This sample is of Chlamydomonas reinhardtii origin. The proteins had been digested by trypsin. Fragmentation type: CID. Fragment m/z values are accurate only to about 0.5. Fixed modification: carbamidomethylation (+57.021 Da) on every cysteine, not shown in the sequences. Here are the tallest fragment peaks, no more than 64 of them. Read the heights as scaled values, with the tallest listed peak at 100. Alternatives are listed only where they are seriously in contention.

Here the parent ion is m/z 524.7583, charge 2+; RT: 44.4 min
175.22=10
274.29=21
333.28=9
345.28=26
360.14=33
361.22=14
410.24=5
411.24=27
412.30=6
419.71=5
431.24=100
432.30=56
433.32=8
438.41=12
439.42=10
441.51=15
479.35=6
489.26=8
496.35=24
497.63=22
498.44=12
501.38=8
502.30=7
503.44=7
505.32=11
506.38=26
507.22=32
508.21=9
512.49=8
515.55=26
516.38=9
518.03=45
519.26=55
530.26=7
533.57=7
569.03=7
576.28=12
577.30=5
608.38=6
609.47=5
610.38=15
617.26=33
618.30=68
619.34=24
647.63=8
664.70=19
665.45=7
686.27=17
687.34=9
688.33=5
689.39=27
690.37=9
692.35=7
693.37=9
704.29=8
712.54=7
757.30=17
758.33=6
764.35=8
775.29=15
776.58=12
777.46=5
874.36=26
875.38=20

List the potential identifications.
  [Acetyl]-MDAAVSSAVR (secure)

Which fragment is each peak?
y1: 175.22
y2: 274.29
y3: 345.28
b3: 360.14
b4: 431.24
y9++: 438.41
y5-H2O: 501.38
y5: 519.26
b5: 530.26
b6: 617.26
y6: 618.30
y6 isotope: 619.34
b7-H2O: 686.27
b7-H2O isotope: 687.34
y7: 689.39
y7 isotope: 690.37
b7: 704.29
b8-H2O: 757.30
b8: 775.29
b9: 874.36